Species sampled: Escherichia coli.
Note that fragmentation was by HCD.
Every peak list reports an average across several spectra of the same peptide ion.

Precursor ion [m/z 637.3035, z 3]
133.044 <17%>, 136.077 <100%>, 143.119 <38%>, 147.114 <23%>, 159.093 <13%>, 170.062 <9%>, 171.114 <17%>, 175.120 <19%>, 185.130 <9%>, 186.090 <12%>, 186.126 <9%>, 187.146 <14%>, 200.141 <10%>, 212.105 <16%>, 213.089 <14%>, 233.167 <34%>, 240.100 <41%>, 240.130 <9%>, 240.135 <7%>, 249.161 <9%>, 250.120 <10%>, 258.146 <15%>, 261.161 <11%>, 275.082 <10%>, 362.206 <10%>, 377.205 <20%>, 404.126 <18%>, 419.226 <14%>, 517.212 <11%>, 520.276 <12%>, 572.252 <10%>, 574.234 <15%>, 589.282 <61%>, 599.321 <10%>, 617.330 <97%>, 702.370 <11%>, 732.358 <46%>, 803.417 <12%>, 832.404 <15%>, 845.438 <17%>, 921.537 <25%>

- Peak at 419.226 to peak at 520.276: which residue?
  The spacing of 101.050 matches threonine (T), whose residue mass is 101.048.

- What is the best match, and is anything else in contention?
  AVC[Carbamidomethyl]NELTNYLDPTGSQK, probability 0.99

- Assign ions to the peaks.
  - 133.044: Imm-C(cam)
- 136.077: Imm-Y
- 143.119: a2+
- 147.114: y1+
- 171.114: b2+
- 213.089: internal DP
- 258.146: y2-NH3+
- 275.082: internal C[Carbamidomethyl]N
- 362.206: y3+
- 404.126: internal C[Carbamidomethyl]NE
- 419.226: y4+
- 517.212: internal C[Carbamidomethyl]NEL
- 520.276: y5+
- 574.234: b5+
- 599.321: y6-H2O+
- 617.330: y6+
- 732.358: y7+
- 845.438: y8+